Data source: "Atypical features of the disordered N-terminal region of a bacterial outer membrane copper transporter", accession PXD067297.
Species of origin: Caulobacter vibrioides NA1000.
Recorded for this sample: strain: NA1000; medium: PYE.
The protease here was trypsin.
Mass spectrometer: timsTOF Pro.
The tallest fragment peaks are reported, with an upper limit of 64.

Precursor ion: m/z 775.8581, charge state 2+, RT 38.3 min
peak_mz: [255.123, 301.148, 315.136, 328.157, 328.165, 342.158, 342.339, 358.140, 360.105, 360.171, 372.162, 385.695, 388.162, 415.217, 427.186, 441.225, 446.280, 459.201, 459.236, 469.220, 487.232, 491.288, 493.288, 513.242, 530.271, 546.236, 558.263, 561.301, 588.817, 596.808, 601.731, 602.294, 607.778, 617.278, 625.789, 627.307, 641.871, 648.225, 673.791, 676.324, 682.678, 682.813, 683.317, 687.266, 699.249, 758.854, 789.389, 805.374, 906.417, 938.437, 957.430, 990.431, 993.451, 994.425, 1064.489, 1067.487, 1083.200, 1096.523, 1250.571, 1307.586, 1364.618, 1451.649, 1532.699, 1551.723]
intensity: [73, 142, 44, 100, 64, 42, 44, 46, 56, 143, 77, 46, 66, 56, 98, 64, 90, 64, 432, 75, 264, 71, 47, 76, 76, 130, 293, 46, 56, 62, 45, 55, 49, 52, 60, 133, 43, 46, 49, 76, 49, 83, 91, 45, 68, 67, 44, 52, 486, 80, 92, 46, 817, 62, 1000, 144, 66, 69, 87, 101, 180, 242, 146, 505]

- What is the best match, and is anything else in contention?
  VSGGWASTEDDWIK
ID confidence: 0.99

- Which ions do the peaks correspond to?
  - b4, 301.15
- int EDD, 360.11
- int SGGW, 388.16
- y3, 446.28
- a5, 459.24
- b5-H2O, 469.22
- b5, 487.23
- a6, 530.27
- b6, 558.26
- y4, 561.30
- y10-NH3^2, 617.28
- y10^2, 625.79
- y12-H2O^2, 673.79
- y5, 676.32
- y12^2, 682.81
- y12^2 iso1, 683.32
- y6, 805.37
- y7, 906.42
- b10, 990.43
- y8, 993.45
- y9, 1064.49
- y10, 1250.57
- y11, 1307.59
- y12, 1364.62
- y13, 1451.65

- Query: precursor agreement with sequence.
  Since the calculated m/z is 775.8597, the error works out to -2.1 ppm.

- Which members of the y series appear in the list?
  y3, y4, y5, y6, y7, y8, y9, y10, y11, y12 and y13.